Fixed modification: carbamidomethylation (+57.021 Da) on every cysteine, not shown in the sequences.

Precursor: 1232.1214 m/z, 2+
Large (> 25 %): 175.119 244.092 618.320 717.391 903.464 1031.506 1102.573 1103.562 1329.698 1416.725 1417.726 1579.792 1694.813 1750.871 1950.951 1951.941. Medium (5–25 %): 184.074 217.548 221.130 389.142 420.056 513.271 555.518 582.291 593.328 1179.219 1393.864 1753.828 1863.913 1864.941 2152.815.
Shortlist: {"GVDQLSLGNYSNLAQWVNTLDR": "99%"}
Precursor error: +3.8 ppm
Share of listed intensity explained: 70%
Bonds covered: 11 of 21
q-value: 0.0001
Measured neutral mass: 2462.228 Da
Ions assigned:
175.119,y1
244.092,int DQ
513.271,b5
582.291,b6-H2O
618.320,y5
717.391,y6
903.464,y7
1102.573,y9
1329.698,y11
1416.725,y12
1417.726,y12 isotope
1579.792,y13
1750.871,y15
1863.913,y16
1950.951,y17
1951.941,y17 isotope

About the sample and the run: Proteins were subjected to digestion with trypsin. Note that fragmentation was by HCD.